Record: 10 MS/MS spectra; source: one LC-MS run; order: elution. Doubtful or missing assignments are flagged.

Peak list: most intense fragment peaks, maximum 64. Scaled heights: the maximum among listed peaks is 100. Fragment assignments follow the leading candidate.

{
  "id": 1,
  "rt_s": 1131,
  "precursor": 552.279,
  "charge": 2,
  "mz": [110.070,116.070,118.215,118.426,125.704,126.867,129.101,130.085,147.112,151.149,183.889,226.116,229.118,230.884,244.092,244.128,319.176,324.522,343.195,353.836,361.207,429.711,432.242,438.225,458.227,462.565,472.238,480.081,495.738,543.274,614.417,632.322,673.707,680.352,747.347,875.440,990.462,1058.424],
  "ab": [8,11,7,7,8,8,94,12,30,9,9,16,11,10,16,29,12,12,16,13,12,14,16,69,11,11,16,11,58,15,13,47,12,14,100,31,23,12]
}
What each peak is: y1 +K 147.112, y3 +E(me)A 361.207, y4 +A 432.242, y6 +AE 632.322, y7 +D 747.347, y8 +K 875.440, y8++ 438.225, y9 +D 990.462, y9++ 495.738, b2 +LD 229.118, b4 +KD 472.238, b5 +A 543.274, y1-H2O 129.101, y1-NH3 130.085, y3-H2O 343.195, y8-NH3++ 429.711, DK internal 244.128
Putative peptide: LDKDAEAE(me)AK 85%

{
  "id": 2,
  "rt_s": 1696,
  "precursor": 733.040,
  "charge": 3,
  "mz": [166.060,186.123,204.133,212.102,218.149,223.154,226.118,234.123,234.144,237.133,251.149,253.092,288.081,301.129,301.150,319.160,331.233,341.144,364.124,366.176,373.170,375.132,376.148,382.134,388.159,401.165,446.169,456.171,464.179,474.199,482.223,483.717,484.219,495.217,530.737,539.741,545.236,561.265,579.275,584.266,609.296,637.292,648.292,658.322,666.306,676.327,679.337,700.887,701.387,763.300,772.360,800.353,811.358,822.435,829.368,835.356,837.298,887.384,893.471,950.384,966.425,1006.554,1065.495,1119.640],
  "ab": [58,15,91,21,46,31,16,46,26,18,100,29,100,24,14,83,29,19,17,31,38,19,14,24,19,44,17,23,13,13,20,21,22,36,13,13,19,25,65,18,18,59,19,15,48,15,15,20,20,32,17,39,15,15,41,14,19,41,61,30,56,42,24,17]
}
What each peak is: y2 +AK 218.149, y3 +I 331.233, y7 822.435, y8 +A 893.471, y9 +I 1006.554, y10 +L 1119.640, b2 +IH 251.149, b3 +D 366.176, b4 +E 495.217, b7 +PNE 835.356, b8 +D 950.384, b9++ +K 539.741, b9-H2O++ 530.737, b12-H2O++ 679.337, a2 223.154, EPN internal 341.144, HDE-H2O internal 364.124, EDK internal 373.170, HDE internal 382.134, DEPN internal 456.171, AM(diox)QT internal 464.179, PNEDK internal 584.266
Putative peptide: IHDEPNEDKLIAM(diox)QTVIAK 90%

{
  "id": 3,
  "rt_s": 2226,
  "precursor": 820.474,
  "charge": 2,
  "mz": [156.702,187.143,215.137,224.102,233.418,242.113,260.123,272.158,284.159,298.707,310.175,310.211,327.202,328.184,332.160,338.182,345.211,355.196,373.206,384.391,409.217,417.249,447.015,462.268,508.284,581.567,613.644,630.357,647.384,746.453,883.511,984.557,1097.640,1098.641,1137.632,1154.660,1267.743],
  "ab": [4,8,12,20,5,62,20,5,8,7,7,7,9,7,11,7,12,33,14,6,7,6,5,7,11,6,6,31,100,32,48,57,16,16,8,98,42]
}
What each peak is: y5 647.384, y6 +V 746.453, y7 +H 883.511, y8 +T 984.557, y9 +L 1097.640, y10 +G 1154.660, y11 +I 1267.743, b3 +AST 260.123, b4 +L 373.206, y3-NH3 462.268, y5-NH3 630.357, y10-NH3 1137.632, b3-H2O 242.113, b4-H2O 355.196, a4 345.211, TL-CO internal 187.143, TL internal 215.137, GLT internal 272.158, PAY internal 332.160, THV internal 338.182, GLTH internal 409.217, y9 iso1 1098.641
Putative peptide: ASTLIGLTHVPAYIR(me2) 85%

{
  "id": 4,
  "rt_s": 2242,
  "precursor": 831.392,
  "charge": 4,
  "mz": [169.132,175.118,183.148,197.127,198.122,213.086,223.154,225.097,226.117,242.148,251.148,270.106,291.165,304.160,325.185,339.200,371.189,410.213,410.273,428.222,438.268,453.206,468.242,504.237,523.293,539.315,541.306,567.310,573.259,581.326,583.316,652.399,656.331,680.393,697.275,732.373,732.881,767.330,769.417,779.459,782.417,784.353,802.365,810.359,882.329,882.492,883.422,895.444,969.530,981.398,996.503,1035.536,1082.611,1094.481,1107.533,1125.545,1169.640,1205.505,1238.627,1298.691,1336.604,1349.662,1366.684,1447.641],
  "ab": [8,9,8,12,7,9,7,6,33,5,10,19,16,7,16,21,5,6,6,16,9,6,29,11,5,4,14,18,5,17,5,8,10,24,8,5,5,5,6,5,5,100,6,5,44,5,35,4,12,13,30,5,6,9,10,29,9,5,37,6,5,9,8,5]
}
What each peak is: y3 +SGK 291.165, y4 +H 428.222, y5 +L 541.306, y6 +D 656.331, y7 +I 769.417, y8 +I 882.492, y9 +S 969.530, y10 +L 1082.611, y11 +S 1169.640, y12 +E 1298.691, b3 +GPD 270.106, b21+++ 784.353, y4-H2O 410.213, y5-H2O 523.293, b13-H2O++ 697.275, SDLH internal 453.206
Putative peptide: GPDESDLHIM(ox)ENGSILC(cam)HESLSIIDLHSGK at M+3 75% or GPDESDLH(ox)IMENGSILC(cam)HESLSIIDLHSGK at M+3 5% or GPDESDLHIMENGSILC(cam)H(ox)ESLSIIDLHSGK at M+3 5%
The peaks do not settle the modification site.

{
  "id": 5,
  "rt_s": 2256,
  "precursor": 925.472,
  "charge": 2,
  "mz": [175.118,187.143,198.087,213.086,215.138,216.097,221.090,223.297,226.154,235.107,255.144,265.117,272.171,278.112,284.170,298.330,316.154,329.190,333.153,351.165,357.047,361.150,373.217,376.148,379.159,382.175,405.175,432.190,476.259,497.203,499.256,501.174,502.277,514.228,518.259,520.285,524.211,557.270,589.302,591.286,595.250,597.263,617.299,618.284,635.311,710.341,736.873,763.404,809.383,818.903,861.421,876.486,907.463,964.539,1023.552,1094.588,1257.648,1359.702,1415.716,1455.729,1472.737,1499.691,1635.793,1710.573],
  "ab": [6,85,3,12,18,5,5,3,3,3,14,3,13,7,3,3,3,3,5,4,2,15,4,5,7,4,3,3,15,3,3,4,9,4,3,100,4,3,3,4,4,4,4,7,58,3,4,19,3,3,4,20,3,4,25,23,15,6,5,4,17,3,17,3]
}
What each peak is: y1 +R 175.118, y2 +P 272.171, y3 +T 373.217, y4 +F 520.285, y5 +N(deam) 635.311, y6 +K 763.404, y7 +L 876.486, y8 +F 1023.552, y9 +A 1094.588, y10 +Y 1257.648, y12 +GT 1415.716, y13 +G 1472.737, y13++ 736.873, y14 +Y 1635.793, b2 +TI 215.138, y2-NH3 255.144, y4-H2O 502.277, y5-H2O 617.299, y5-NH3 618.284, y13-NH3 1455.729, b8-H2O 809.383, a2 187.143, GGT-H2O internal 198.087, GGT internal 216.097, YG internal 221.090, YA internal 235.107, TY internal 265.117, YGG internal 278.112, YGGT internal 379.159, YAF internal 382.175
Putative peptide: TIYGGTYAFLKN(deam)FTPR 98%

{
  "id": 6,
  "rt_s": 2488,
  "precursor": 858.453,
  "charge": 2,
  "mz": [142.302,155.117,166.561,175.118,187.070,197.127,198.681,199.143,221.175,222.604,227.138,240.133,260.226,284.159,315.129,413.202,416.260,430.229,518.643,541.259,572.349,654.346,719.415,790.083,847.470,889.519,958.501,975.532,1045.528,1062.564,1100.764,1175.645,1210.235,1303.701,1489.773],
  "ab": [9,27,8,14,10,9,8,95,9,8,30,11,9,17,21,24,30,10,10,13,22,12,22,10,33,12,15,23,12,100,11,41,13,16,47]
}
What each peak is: y1 +R 175.118, y4 +GLA 416.260, y6 +GV 572.349, y7 +F 719.415, y8 +Q 847.470, y9 +Q 975.532, y10 +S 1062.564, y11 +L 1175.645, y12 +Q 1303.701, y14 +GE 1489.773, b2 +(+26)-TV 227.138, b3 +G 284.159, b4 +E 413.202, b5 +Q 541.259, b6 +L 654.346, y9-NH3 958.501, y10-NH3 1045.528, a2 199.143, GE internal 187.070, GEQ internal 315.129
Putative peptide: (+26)-TVGEQLSQQFGVGLAR 70%

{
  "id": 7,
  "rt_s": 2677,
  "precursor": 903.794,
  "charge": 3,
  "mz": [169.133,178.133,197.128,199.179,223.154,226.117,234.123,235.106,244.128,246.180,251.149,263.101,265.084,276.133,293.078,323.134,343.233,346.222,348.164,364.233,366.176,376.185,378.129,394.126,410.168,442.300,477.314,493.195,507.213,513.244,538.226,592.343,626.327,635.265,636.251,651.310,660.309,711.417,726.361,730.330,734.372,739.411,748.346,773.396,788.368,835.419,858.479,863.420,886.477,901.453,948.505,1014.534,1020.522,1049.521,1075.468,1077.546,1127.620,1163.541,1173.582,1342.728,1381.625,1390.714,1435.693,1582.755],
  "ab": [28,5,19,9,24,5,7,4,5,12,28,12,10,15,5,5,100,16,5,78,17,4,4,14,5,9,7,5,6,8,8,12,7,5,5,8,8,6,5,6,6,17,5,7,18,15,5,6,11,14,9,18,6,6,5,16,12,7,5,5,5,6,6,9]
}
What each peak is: y2 +VK 246.180, y3 +P 343.233, y4 +V 442.300, y6 +M(diox)E 734.372, y7 +T 835.419, y8 +I 948.505, y9 +E 1077.546, y12 +DDK 1435.693, y13 +F 1582.755, y19++ 1173.582, b3 +ILH 364.233, b4 +I 477.314, b5 +D 592.343, b6 +F 739.411, b7 +F 886.477, b8 +Q 1014.534, b9 +L 1127.620, b3-H2O 346.222, a2 199.179, a6 711.417, a7 858.479, VP-CO internal 169.133, VP internal 197.128, LH-CO internal 223.154, DF-CO internal 235.106, DK internal 244.128, LH internal 251.149, DF internal 263.101, TM(diox) internal 265.084, FQ internal 276.133, M(diox)E internal 293.078, HID internal 366.176, IDF internal 376.185, FDD internal 378.129, TM(diox)E internal 394.126, DFF internal 410.168, TM(diox)EV internal 493.195, EITM(diox) internal 507.213, HIDF internal 513.244, DFFQ internal 538.226
Putative peptide: ILHIDFFQLFDDKEITM(diox)EVPVK 85%

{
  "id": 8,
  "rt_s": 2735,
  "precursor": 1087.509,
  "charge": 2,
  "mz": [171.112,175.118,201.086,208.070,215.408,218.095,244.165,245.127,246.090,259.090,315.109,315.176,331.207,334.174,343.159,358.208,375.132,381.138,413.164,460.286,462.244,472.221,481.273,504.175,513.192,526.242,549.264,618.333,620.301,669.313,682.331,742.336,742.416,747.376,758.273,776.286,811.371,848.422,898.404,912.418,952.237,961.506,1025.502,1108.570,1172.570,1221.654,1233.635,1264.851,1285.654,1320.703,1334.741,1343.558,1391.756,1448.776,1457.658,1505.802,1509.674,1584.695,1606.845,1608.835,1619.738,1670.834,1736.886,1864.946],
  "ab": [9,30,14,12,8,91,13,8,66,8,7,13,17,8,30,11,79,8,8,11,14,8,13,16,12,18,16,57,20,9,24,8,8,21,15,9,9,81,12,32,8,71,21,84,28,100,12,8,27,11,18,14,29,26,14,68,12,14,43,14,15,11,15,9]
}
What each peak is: y1 +R 175.118, y4 +FGM(ox) 526.242, y6 +GV 682.331, y7 +E 811.371, y8 +T 912.418, y9 +I 1025.502, y10 +F 1172.570, y11 +L 1285.654, y16 1670.834, b2 +(carb)-MA 246.090, b3 +E 375.132, b4 +E 504.175, b8 776.286, y3-CH4SO 315.176, y4-CH4SO 462.244, y6-CH4SO 618.333, y7-CH4SO 747.376, y8-CH4SO 848.422, y9-CH4SO 961.506, y10-CH4SO 1108.570, y11-CH4SO 1221.654, y12-CH4SO 1334.741, y13-CH4SO 1391.756, y14-CH4SO 1448.776, y15-CH4SO 1505.802, y16-CH4SO 1606.845, y18-CH4SO 1864.946, b8-H2O 758.273, a2 218.095
Putative peptide: (carb)-MAEETGGGILFITEGVFGM(ox)R 90%

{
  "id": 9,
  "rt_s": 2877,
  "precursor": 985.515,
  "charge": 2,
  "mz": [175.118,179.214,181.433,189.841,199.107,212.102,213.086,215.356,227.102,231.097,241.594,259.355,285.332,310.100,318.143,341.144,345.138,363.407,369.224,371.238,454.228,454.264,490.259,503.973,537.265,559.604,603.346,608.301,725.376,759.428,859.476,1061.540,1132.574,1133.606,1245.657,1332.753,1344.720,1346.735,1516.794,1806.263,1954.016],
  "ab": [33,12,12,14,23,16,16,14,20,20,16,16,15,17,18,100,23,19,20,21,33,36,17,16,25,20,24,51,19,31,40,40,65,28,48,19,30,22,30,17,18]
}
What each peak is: y1 +R 175.118, y8 859.476, y10 +SD 1061.540, y11 +A 1132.574, y12 +I 1245.657, y13 +V 1344.720, b2 +(+26)-EA 227.102, b3 +N 341.144, b4 +I 454.228, b7 +TAV 725.376, b5-H2O 537.265, b6-H2O 608.301, a2 199.107
Putative peptide: (+26)-EANITAVIASDQAVIAMAR 90%

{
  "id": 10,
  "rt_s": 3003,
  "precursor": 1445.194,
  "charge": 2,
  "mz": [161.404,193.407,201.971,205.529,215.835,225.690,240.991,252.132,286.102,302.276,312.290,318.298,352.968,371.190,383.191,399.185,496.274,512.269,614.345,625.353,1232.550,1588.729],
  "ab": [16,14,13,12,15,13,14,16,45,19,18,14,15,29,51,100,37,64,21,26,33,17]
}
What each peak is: y6 614.345, y12 1232.550, y15 +WGI 1588.729, b3 +(ac)-EGG 286.102, b4 +I 399.185, b5 +I 512.269, b6 +L 625.353, a4 371.190
Putative peptide: (ac)-EGGIILYPTDTVWGIGC(cam)DATNPEAVAK 40%

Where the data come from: This sample is of Flavobacterium johnsoniae UW101 origin. Recorded for this sample: strain: UW101; material: soluble fraction; extract: SDS-PAGE gel bands, trypsin digest. For digestion, trypsin was used. Measured on Orbitrap Fusion Lumos.